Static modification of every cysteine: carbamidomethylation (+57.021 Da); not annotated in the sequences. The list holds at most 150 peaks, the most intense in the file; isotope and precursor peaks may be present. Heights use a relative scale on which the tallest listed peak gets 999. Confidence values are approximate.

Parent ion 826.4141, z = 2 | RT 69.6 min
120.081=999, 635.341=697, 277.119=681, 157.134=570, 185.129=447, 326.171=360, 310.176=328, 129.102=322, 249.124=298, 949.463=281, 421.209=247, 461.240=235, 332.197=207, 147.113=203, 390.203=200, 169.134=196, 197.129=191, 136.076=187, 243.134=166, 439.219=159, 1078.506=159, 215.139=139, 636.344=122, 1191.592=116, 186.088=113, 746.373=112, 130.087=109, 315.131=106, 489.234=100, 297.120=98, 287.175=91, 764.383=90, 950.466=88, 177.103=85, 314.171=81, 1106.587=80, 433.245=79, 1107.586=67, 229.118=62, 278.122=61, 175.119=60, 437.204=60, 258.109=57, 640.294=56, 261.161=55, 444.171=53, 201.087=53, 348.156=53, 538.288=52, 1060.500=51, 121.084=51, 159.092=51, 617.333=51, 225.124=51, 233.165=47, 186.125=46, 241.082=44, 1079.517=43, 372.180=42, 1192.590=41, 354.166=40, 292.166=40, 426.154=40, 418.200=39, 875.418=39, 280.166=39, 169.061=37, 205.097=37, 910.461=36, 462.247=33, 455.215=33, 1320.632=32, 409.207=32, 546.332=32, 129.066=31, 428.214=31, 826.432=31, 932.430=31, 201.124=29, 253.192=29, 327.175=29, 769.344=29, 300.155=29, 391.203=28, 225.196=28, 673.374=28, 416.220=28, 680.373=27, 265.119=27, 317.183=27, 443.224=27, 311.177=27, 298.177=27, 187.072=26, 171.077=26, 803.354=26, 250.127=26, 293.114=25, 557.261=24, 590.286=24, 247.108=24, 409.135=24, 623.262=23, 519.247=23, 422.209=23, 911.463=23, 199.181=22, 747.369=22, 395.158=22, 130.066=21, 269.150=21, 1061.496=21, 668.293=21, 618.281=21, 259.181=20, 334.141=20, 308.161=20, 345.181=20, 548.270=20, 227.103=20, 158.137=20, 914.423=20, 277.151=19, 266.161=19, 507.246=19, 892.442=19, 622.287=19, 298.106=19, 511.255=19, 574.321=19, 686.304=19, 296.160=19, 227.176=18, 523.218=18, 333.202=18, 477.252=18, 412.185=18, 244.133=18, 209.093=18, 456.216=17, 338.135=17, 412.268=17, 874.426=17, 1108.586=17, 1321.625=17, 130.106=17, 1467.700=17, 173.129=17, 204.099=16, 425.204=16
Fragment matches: imm F at 120.081, imm F iso1 at 121.084, y1-H2O at 129.102, y1-NH3 at 130.087, y1-H2O iso1 at 130.106, imm Y at 136.076, y1 at 147.113, a2 at 157.134, a2 iso1 at 158.137, int EG-H2O at 169.061, int PV-CO at 169.134, b2 at 185.129, int GQ at 186.088, int EG at 187.072, int PV at 197.129, int VE-CO at 201.124, int EP-H2O at 209.093, int EL-CO at 215.139, int EL-H2O at 225.124, int EP at 227.103, int VE at 229.118, int IF-CO at 233.165, int EL at 243.134, int FE-CO at 249.124, int FE-CO iso1 at 250.127, int QE at 258.109, int IF at 261.161, int EY-CO at 265.119, int FE at 277.119, int FE iso1 at 278.122, y2-H2O at 292.166, int EY at 293.114, int EGQ-H2O at 297.120, int LEG at 300.155, int EPV-H2O at 308.161, y2 at 310.176, y2 iso1 at 311.177, int EGQ at 315.131, int EPV at 326.171, int EPV iso1 at 327.175, b3 at 332.197, b3 iso1 at 333.202, int IFE at 390.203, int IFE iso1 at 391.203, int GQEP at 412.185, y3-H2O at 421.209, y3-H2O iso1 at 422.209, int LEGQ at 428.214, a4 at 433.245, y3 at 439.219, int EGQE at 444.171, int EPVE at 455.215, int EPVE iso1 at 456.216, b4 at 461.240, b4 iso1 at 462.247, int PVEY at 489.234, int FELE at 519.247, y4 at 538.288, a5 at 546.332, b5 at 574.321, y5-H2O at 617.333, y5 at 635.341, y5 iso1 at 636.344, y6-H2O at 746.373, y6 at 764.383, y7-H2O at 874.426, y7-NH3 at 875.418, y7 at 892.442, y8-NH3 at 932.430, y8 at 949.463, y8 iso1 at 950.466, y9-H2O at 1060.500, y9-H2O iso1 at 1061.496, y9 at 1078.506, y9 iso1 at 1079.517, y10 at 1191.592, y10 iso1 at 1192.590, y11 at 1320.632, y11 iso1 at 1321.625, y12 at 1467.700
Peptide candidates:
* AIFELEGQEPVEYK (0.99)
Mods: none
Theoretical neutral mass: 1650.8141 Da
Precursor mass error: -0.3 ppm
Cleavages seen: 12 of 13
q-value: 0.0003
From protein: lipoate--protein ligase (TDE_2647, Q73JC8)
Organism: Treponema denticola
Observed mass: 1650.814 Da

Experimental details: The sample was obtained from Treponema denticola ATCC 35405. Sample conditions: strain: ATCC 35405. Digestion was done with trypsin. Fragment spectra were generated by HCD and measured on Q Exactive.